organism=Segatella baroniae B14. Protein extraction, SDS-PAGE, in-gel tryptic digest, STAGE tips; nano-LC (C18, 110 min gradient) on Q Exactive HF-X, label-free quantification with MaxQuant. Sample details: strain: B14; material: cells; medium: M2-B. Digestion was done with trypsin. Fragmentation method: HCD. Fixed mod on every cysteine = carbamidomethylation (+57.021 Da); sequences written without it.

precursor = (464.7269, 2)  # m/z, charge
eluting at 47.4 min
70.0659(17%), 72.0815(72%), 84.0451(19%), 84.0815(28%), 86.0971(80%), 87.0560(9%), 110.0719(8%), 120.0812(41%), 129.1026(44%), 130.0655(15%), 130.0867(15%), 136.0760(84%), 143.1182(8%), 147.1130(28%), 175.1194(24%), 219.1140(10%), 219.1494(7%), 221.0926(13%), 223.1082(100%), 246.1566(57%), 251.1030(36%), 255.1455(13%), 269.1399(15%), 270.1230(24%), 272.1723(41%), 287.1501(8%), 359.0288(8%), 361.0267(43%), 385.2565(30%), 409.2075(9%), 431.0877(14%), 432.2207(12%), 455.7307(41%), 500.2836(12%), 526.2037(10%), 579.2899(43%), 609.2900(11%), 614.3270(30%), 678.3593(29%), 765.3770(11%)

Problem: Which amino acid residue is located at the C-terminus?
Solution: Arginine [R].

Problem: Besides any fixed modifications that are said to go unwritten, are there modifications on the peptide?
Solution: No, there is none to report.

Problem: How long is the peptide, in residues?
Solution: 8 amino acid residues.

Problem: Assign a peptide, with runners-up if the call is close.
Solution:
1) SYVFADAR	fairly high

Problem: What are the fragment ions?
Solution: 223.1082 (a_2); 136.0760 (immonium Y); 72.0815 (immonium V); 246.1566 (y_2); 579.2899 (y_5); 120.0812 (immonium F); 251.1030 (b_2); 678.3593 (y_6); 175.1194 (y_1); 432.2207 (y_4); 219.1140 (internal FA)

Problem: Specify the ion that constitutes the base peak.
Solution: The ion observed at m/z 223.1082 is a_2. It represents the first 2 residues (SY), charge 1+, minus CO.

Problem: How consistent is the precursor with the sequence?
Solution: Calculation gives m/z 464.7298, hence an error of -6.2 ppm.

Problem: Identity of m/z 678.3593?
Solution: m/z 678.3593 = y_6; the last 6 residues (VFADAR), charge 1+.

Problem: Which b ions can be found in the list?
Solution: b2.